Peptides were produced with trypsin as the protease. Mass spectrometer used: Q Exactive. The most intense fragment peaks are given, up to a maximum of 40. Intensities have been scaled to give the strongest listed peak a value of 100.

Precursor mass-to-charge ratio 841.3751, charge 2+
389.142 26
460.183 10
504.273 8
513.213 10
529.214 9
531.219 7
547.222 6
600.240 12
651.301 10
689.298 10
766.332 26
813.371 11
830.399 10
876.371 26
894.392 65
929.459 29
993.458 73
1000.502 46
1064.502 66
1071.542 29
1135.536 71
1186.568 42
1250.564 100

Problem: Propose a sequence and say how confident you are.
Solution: SASWDAAVQDM[Oxidation]EDLK
Reliability: 99%

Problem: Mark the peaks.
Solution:
460.183,ASWD internal
504.273,y4+
529.214,b5-H2O+
547.222,b5+
600.240,b6-H2O+
651.301,y5+
689.298,b7+
766.332,y6+
830.399,y7-CH4SO+
876.371,y7-H2O+
894.392,y7+
929.459,y8-CH4SO+
993.458,y8+
1000.502,y9-CH4SO+
1064.502,y9+
1071.542,y10-CH4SO+
1135.536,y10+
1186.568,y11-CH4SO+
1250.564,y11+

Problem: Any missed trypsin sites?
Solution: The peptide contains none.

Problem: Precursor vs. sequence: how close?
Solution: Theoretical m/z = 841.3723, thus error = +3.3 ppm.

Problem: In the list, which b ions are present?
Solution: b5 and b7.

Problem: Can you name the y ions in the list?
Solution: y4, y5, y6, y7, y8, y9, y10 and y11.